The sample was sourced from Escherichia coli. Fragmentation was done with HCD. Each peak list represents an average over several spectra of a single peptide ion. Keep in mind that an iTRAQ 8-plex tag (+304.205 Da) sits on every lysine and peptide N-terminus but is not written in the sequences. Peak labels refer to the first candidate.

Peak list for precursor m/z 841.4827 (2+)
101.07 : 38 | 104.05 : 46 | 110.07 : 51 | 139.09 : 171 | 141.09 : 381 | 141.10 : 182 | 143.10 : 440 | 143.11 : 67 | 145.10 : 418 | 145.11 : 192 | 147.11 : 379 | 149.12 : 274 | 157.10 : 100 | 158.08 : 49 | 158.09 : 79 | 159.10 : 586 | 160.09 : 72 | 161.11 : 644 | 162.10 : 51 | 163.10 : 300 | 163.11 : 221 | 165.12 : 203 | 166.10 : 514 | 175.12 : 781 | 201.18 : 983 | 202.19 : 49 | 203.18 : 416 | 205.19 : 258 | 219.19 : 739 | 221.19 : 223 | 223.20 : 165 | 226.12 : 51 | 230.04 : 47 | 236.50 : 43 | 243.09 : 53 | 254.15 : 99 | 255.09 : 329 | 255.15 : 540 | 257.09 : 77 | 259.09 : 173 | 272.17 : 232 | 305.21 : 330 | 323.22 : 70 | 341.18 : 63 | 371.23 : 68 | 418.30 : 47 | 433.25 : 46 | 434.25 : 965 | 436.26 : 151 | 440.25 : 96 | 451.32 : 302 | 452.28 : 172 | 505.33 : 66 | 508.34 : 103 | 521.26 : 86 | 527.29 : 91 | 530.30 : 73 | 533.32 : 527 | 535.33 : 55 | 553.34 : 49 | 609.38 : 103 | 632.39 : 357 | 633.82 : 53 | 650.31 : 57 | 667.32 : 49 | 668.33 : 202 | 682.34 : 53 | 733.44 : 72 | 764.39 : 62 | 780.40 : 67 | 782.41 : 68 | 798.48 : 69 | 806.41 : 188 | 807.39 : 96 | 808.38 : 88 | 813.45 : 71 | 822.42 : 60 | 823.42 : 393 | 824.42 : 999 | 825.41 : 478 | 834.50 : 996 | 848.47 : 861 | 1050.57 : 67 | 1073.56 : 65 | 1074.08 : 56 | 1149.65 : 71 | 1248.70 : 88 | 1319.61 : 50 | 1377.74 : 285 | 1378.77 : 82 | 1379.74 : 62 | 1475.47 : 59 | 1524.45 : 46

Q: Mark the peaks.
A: 451.32: y1; 508.34: y2; 609.38: y3; 834.50: y5; 1050.57: y7; 1149.65: y8; 1248.70: y9; 434.25: b1; 533.32: b2; 632.39: b3; 733.44: b4; 848.47: b5; 1073.56: b7; 505.33: a2; 101.07: immonium Q; 305.21: whole tag

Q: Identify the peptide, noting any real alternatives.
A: EVVTDPQTGK
Reliability: secure, 99%
Could also be: none

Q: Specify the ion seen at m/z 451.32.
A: The ion y1 gives the peak at m/z 451.32; it corresponds to the last residue (K), charge 1+.

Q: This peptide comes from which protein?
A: Biodegradative arginine decarboxylase (adiA, P28629), residues 482 to 491.

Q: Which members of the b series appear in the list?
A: b1, b2, b3, b4, b5 and b7.

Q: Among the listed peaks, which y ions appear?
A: y1, y2, y3, y5, y7, y8 and y9.